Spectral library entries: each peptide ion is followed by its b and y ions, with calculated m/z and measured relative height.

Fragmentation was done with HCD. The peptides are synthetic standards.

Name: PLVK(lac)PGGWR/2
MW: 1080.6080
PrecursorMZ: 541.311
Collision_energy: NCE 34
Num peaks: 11
175.119 122 y1+
211.144 517 b2+
286.651 10 y5++
310.213 144 b3+
386.709 47 y6++
475.241 44 y4+
510.329 87 b4+
572.294 999 y5+
772.410 409 y6+
871.478 646 y7+
984.562 212 y8+

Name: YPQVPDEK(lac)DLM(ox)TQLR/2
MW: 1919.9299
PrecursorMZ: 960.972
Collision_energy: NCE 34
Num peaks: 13
175.119 336 y1+
261.123 171 b2+
288.203 73 y2+
389.182 613 b3+
488.250 430 b4+
517.309 89 y4+
717.351 102 y11++
777.429 160 y6+
892.456 128 y7+
1092.572 72 y8+
1221.614 119 y9+
1336.641 164 y10+
1433.694 999 y11+

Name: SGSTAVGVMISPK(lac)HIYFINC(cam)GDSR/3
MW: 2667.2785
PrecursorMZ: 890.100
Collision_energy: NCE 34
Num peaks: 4
145.061 88 b2+
175.119 999 y1+
262.151 405 y2+
594.230 119 y5+

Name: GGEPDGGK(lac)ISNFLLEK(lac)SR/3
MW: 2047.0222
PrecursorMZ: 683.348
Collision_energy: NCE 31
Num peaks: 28
115.050 169 b2+
175.119 464 y1+
244.093 162 b3+
262.151 208 y2+
352.701 123 y5++
385.669 21 b8++
409.243 41 y6++
456.173 83 b5+
462.267 227 y3+
513.194 14 b6+
542.749 24 b11++
570.215 43 b7+
583.314 47 y9++
591.310 640 y4+
616.283 49 b12++
704.394 999 y5+
729.367 60 b14++
770.332 86 b8+
796.936 42 y13++
817.478 435 y6+
883.416 223 b9+
902.976 129 y15++
970.448 22 b10+
1078.589 148 y8+
1165.621 99 y9+
1231.559 7 b12+
1278.705 10 y10+
1592.864 21 y13+

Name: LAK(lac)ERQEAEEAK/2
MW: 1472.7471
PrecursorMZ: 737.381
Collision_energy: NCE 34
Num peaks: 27
147.113 414 y1+
185.128 71 b2+
218.150 779 y2+
347.193 146 y3+
385.245 128 b3+
464.248 89 b7++
476.235 71 y4+
499.767 117 b8++
514.287 25 b4+
547.272 129 y5+
564.288 165 b9++
628.810 114 b10++
645.320 96 y10++
664.328 49 b11++
670.388 64 b5+
676.315 27 y6+
680.839 165 y11++
798.447 51 b6+
927.489 229 b7+
960.474 60 y8+
998.527 231 b8+
1089.517 74 y9+
1127.569 525 b9+
1256.612 999 b10+
1289.633 63 y10+
1327.649 451 b11+
1360.670 30 y11+

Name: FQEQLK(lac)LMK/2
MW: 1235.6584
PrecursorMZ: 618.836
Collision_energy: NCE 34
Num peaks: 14
147.113 355 y1+
276.134 490 b2+
278.153 285 y2+
391.237 298 y3+
405.177 79 b3+
533.235 31 b4+
545.302 18 y8++
591.353 363 y4+
646.320 39 b5+
704.438 295 y5+
832.496 245 y6+
846.436 52 b6+
961.539 999 y7+
1089.597 75 y8+

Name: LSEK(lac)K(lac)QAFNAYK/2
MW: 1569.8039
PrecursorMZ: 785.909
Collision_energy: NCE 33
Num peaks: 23
147.113 383 y1+
201.123 217 b2+
310.176 446 y2+
330.166 213 b3+
381.213 284 y3+
421.214 29 y7++
495.256 416 y4+
521.272 41 y8++
530.282 198 b4+
621.330 181 y9++
642.325 402 y5+
713.362 652 y6+
729.367 42 y11++
730.398 75 b5+
841.420 696 y7+
858.457 31 b6+
929.494 51 b7+
1041.536 999 y8+
1076.562 25 b8+
1241.652 286 y9+
1261.642 33 b10+
1370.695 170 y10+
1457.727 99 y11+

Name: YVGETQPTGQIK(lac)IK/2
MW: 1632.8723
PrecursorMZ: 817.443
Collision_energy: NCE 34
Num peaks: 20
147.113 105 y1+
260.197 64 y2+
263.139 262 b2+
320.160 120 b3+
449.203 70 b4+
460.313 221 y3+
478.792 58 y8++
550.251 29 b5+
573.397 104 y4+
678.309 20 b6+
701.456 25 y5+
758.477 128 y6+
859.525 70 y7+
956.578 999 y8+
1061.490 11 b10+
1084.636 51 y9+
1174.574 10 b11+
1185.684 146 y10+
1314.726 16 y11+
1371.748 137 y12+

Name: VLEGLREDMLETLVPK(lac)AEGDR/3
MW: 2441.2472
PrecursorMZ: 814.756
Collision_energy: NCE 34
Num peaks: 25
175.119 164 y1+
213.160 106 b2+
342.202 28 b3+
347.167 71 y3+
374.185 19 y6++
422.712 219 y7++
456.743 20 b8++
472.246 22 y8++
547.247 59 y5+
643.326 33 b11++
693.850 29 b12++
747.363 48 y6+
844.416 999 y7+
912.479 55 b8+
943.484 183 y8+
1043.519 115 b9+
1056.568 35 y9+
1115.555 25 y19++
1156.603 66 b10+
1157.616 81 y10+
1285.646 52 b11+
1286.659 67 y11+
1386.693 74 b12+
1499.777 61 b13+
1598.846 56 b14+

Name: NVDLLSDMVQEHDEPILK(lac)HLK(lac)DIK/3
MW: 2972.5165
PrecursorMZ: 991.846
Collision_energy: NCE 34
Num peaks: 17
147.113 387 y1+
214.119 916 b2+
260.197 345 y2+
329.146 999 b3+
375.224 105 y3+
442.230 171 b4+
575.340 251 y4+
688.424 220 y5+
757.373 135 b7+
825.483 360 y6+
1025.599 271 y7+
1138.683 184 y8+
1210.112 219 y19++
1266.654 95 y20++
1348.820 213 y10+
1380.710 131 y22++
1729.948 131 y13+

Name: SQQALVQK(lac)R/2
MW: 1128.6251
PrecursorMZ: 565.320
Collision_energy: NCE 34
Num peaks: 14
175.119 162 y1+
216.098 530 b2+
301.685 13 y4++
344.156 228 b3+
375.235 123 y2+
415.194 156 b4+
503.294 541 y3+
528.278 42 b5+
602.362 739 y4+
627.346 10 b6+
715.446 739 y5+
786.483 924 y6+
914.542 999 y7+
955.521 7 b8+

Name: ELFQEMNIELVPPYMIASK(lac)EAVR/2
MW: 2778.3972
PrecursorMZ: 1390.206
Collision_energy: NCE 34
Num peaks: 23
175.119 37 y1+
243.134 40 b2+
274.187 11 y2+
345.224 28 y3+
474.267 18 y4+
518.261 45 b4+
647.304 48 b5+
717.376 11 y12++
761.415 18 y6+
778.344 19 b6+
832.452 25 y7+
892.387 24 b7+
945.536 14 y8+
1005.471 48 b8+
1076.577 18 y9+
1134.514 12 b9+
1239.640 15 y10+
1336.693 26 y11+
1433.746 999 y12+
1532.814 95 y13+
1645.898 64 y14+
1774.941 74 y15+
1888.025 18 y16+

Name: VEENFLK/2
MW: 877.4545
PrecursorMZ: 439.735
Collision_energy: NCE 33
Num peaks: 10
147.113 325 y1+
229.118 291 b2+
260.197 367 y2+
261.158 26 y4++
407.265 248 y3+
472.204 15 b4+
521.308 250 y4+
619.272 16 b5+
650.351 690 y5+
779.393 999 y6+

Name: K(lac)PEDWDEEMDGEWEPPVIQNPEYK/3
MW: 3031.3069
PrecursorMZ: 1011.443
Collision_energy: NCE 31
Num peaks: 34
147.113 60 y1+
298.176 21 b2+
310.176 102 y2+
446.232 3 y7++
536.271 170 y4+
542.246 27 b4+
544.293 87 y9++
551.222 48 b8++
592.819 999 y10++
616.742 7 b9++
650.314 103 y5+
702.767 12 b11++
728.325 41 b5+
778.373 58 y6+
843.352 34 b6+
860.328 70 b13++
891.457 115 y7+
900.926 2 y15++
924.849 21 b14++
972.395 66 b7+
973.375 31 b15++
990.525 7 y8+
1087.578 168 y9+
1101.437 100 b8+
1184.631 642 y10+
1192.007 5 b19++
1232.478 32 b9+
1313.674 34 y11+
1347.505 52 b10+
1404.526 11 b11+
1499.753 1 y12+
1533.569 129 b12+
1719.648 6 b13+
1848.691 30 b14+